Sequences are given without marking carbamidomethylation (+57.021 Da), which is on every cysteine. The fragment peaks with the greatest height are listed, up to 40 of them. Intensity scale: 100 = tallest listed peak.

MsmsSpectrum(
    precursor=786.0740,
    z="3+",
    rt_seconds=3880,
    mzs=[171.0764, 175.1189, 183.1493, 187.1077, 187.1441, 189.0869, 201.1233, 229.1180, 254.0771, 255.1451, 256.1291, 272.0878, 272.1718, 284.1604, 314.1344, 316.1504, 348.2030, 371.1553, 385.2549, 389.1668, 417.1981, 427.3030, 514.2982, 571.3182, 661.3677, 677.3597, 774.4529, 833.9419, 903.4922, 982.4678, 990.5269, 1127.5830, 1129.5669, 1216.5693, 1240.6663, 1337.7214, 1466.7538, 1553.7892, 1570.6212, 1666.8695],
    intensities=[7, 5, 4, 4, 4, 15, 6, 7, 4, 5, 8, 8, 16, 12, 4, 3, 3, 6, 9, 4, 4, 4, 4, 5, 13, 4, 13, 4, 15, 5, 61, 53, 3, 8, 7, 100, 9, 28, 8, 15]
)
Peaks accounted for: y1 +R (175.1189); y2 +P (272.1718); y3 +I (385.2549); y4 +E (514.2982); y5 +F (661.3677); y6 +I (774.4529); y7 +E (903.4922); y8 +S (990.5269); y9 +H (1127.5830); y10 +I (1240.6663); y11 +P (1337.7214); y12 +E (1466.7538); y13 +S (1553.7892); y14 +L (1666.8695); y14²⁺ (833.9419); b2 +ST (189.0869); b4 +ID (417.1981); y2-NH3 (255.1451); b2-H2O (171.0764); b3-H2O (284.1604); internal SV (187.1077); internal LS (201.1233); internal ID (229.1180); internal SEP (314.1344); internal IDS (316.1504); internal PIH (348.2030); internal DSSV (389.1668); internal PIHSEI (677.3597)
Proposed peptides: {"STIDSSVLSEPIHSEIFEIPR": "very high"}
Formula: C104H166N26O36; Calculated mass: 2355.1958 Da; Matched intensity: 87%; Cleavages seen: 16 of 20; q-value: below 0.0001; Protein: Titin (A0A5K4F423); Protein positions: 6492-6512; Measured neutral mass: 2355.200 Da; Residues whose order the peaks leave open: S1-T2, I3-D4, S5-V7

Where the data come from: Source organism: Schistosoma mansoni. Recorded for this sample: material: esophageal fragment; time: adult, 45 days after mouse infection. The digest was prepared with trypsin.